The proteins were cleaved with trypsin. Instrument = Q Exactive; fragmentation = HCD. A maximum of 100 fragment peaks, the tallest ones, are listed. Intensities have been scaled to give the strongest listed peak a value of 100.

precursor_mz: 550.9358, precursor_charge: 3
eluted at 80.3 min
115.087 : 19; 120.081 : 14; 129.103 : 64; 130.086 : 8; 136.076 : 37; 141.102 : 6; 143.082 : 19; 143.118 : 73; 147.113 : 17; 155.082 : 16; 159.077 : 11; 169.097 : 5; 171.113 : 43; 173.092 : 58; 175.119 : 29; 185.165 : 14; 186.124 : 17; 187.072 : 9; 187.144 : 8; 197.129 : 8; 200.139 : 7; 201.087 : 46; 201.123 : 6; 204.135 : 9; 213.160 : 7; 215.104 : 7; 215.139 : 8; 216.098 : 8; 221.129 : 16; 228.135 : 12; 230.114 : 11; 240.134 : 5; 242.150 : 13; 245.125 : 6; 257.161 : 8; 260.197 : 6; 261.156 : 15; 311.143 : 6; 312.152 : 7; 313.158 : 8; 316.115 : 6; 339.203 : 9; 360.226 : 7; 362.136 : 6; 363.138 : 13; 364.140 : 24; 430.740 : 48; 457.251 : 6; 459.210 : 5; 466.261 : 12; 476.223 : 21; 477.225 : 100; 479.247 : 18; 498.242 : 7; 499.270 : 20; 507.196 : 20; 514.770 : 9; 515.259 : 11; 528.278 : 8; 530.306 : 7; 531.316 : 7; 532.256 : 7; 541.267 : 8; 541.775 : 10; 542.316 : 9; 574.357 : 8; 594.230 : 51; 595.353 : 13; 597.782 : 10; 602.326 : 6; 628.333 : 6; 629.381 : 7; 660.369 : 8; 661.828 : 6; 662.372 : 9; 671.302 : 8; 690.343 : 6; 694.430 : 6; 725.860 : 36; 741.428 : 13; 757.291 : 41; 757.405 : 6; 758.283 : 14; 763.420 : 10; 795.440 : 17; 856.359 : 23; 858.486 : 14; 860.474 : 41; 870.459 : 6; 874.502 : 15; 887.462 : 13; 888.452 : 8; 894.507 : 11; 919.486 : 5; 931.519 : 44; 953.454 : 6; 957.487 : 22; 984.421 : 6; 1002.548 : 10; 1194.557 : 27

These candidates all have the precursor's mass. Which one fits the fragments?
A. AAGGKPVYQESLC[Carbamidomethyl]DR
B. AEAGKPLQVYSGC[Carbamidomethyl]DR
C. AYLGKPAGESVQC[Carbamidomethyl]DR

Best fit: B

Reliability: 0.99
Annotated peaks: 175.119 y1 | 507.196 y4 | 594.230 y5 | 757.291 y6 | 856.359 y7 | 984.421 y8 | 1194.557 y10 | 597.782 y10++ | 661.828 y11++ | 690.343 y12++ | 725.860 y13++ | 201.087 b2 | 795.440 b8 | 894.507 b9 | 173.092 a2 | 257.161 int. AGK | 339.203 int. PLQ | 136.076 Imm-Y